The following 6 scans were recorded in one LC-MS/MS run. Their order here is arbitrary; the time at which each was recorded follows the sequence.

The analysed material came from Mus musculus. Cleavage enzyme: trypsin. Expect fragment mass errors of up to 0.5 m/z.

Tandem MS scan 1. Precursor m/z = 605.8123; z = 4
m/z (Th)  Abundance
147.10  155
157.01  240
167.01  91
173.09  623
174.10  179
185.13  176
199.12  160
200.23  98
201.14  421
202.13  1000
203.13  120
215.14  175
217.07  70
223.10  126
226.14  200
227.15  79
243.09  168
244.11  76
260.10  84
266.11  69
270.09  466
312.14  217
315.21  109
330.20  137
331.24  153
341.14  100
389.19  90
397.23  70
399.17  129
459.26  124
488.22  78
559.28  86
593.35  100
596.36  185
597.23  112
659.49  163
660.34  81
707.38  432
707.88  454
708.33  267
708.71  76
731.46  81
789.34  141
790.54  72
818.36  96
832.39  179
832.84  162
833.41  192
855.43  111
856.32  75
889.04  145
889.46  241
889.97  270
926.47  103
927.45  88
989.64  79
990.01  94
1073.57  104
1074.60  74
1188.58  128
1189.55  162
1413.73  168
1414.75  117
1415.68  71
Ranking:
#1 SNLESILSYPKDFAC[+57.0215]VHQALK (prob. 0.99)
Peak annotations:
ion	m/z
y1	147.10
b2-NH3	185.13
b2	202.13
y2-NH3	243.09
y2	260.10
b5++	266.11
b3	315.21
y3	331.24
y10+++	397.23
y4	459.26
y15+++	593.35
y5	596.36
y12++	707.38
y13++	789.34
y14++	832.39
y7	855.43
y7 iso1	856.32
y15++	889.04
y8	926.47
y9	1073.57
y9 iso1	1074.60
y10	1188.58
y12	1413.73
y12 iso1	1414.75
tR = 119.5 min

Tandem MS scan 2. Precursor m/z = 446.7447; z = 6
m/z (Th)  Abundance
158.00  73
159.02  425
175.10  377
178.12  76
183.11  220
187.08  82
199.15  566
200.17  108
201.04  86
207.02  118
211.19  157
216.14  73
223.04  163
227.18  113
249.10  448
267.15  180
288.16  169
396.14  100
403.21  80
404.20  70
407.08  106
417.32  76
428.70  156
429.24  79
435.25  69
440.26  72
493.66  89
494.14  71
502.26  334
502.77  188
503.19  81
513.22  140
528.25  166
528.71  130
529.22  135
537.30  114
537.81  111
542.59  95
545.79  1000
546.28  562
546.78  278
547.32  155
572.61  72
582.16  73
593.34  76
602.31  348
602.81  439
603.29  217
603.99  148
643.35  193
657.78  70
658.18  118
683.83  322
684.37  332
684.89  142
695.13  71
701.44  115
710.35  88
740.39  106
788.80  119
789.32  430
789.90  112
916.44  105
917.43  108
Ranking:
#1 LLYSVEHEKPLYLSFGRPENKR (prob. 0.99)
Peak annotations:
ion	m/z
y1-NH3	158.00
y1	175.10
a2	199.15
b2	227.18
y3	417.32
y7++	428.70
y12+++	494.14
y8++	502.26
y4-H2O	528.25
y9++	545.79
y4	546.28
y10++	602.31
y5	643.35
y16+++	657.78
y11++	683.83
y12++	740.39
y13++	789.32
y15++	917.43
tR = 86.1 min

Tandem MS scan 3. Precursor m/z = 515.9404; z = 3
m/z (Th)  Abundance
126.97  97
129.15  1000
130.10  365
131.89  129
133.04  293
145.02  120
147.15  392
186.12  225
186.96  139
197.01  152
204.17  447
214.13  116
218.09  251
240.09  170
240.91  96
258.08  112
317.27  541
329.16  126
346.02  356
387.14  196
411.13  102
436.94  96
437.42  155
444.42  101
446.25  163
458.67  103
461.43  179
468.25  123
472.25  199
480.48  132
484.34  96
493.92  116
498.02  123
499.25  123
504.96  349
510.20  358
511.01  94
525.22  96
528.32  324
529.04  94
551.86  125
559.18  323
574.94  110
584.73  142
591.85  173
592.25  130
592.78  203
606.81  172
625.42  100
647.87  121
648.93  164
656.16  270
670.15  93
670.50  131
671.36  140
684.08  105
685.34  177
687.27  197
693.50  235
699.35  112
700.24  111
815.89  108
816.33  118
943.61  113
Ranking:
#1 C[+57.0215]GQQEKKQLELGK (prob. 0.99)
Peak annotations:
ion	m/z
y1-H2O	129.15
a1	133.04
y1	147.15
y2-H2O	186.12
y2	204.17
b2	218.09
y3	317.27
b3-NH3	329.16
b3	346.02
y4	446.25
y8++	472.25
precursor-H2O+++	510.20
y5	559.18
y12++	693.50
y8	943.61
tR = 24.9 min

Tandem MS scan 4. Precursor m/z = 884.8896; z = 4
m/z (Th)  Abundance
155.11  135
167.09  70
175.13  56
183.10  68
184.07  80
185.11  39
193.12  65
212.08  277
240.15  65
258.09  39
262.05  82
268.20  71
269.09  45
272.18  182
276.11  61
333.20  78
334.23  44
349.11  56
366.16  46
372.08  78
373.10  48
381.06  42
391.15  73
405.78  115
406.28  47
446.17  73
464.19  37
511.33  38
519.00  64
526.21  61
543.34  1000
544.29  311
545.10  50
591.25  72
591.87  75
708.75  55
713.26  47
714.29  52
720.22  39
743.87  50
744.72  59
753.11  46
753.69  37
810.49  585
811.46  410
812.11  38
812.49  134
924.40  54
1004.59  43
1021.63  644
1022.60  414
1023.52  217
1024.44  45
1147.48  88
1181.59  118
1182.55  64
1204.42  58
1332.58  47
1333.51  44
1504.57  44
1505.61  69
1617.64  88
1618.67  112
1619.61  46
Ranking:
#1 TC[+57.0215]QENGRWDGQTAIC[+57.0215]DDGAGYC[+57.0215]PNPGIPIGTR (prob. 0.99)
Peak annotations:
ion	m/z
y3++	167.09
y1	175.13
y2-H2O	258.09
b2	262.05
y5++	272.18
y2	276.11
y3	333.20
b3-H2O	372.08
y8++	405.78
y4	446.17
y10++	511.33
y5-NH3	526.21
y5	543.34
y5 iso1	544.29
y8	810.49
y9	924.40
y10	1021.63
y10 iso1	1022.60
b9	1147.48
y11	1181.59
y11 iso1	1182.55
b10	1204.42
b11	1332.58
b11 iso1	1333.51
b13	1504.57
b14	1617.64
tR = 106.5 min

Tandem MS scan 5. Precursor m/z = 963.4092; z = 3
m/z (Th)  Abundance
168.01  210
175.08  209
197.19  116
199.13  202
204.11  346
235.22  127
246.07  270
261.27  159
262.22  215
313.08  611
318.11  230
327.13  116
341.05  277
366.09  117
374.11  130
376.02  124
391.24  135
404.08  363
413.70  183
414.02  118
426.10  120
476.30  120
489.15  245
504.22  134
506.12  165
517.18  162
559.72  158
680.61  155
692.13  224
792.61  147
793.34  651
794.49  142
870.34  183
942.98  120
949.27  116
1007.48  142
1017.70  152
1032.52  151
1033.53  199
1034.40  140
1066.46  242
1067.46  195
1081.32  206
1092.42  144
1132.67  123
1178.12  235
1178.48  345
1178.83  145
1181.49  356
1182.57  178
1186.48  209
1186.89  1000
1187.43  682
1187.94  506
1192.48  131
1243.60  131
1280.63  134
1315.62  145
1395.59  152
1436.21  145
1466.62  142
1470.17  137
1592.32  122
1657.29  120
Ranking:
#1 SGVC[+57.0215]IPDQYKC[+57.0215]NGEVDC[+57.0215]ITGEDESR (prob. 0.99)
Peak annotations:
ion	m/z
y1	175.08
y2	262.22
y5++	318.11
y3	391.24
b4	404.08
y4-NH3	489.15
y4	506.12
b5	517.18
y7	793.34
y7 iso1	794.49
y17-H2O++	1007.48
y9	1066.46
y9 iso1	1067.46
y10	1181.49
y10 iso1	1182.57
y20++	1186.89
b21++	1192.48
y11	1280.63
y13	1466.62
tR = 92.1 min

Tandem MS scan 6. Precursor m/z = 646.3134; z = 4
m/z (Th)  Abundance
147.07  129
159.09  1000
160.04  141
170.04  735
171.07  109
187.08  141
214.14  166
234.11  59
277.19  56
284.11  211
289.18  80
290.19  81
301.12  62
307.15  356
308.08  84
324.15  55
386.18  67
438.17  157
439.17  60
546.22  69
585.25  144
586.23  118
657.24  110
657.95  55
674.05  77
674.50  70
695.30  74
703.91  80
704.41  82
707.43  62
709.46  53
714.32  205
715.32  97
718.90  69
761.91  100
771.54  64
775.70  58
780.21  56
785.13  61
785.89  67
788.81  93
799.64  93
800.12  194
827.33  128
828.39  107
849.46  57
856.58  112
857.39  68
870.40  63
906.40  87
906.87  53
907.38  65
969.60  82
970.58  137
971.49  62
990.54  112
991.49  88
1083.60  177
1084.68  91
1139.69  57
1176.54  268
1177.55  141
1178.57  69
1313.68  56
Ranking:
#1 WNFDNRPLILHGEYIEFMC[+57.0215]K (prob. 0.99)
Peak annotations:
ion	m/z
y1	147.07
imm W	159.09
b2-NH3	284.11
y2-H2O	289.18
y2-NH3	290.19
b2	301.12
y2	307.15
y3	438.17
y3 iso1	439.17
b4-NH3	546.22
y4	585.25
y10++	657.24
y16+++	674.05
b11++	703.91
y5	714.32
y5 iso1	715.32
y19+++	799.64
y6	827.33
y7	990.54
y7 iso1	991.49
y9	1176.54
y9 iso1	1177.55
y10	1313.68
tR = 123.9 min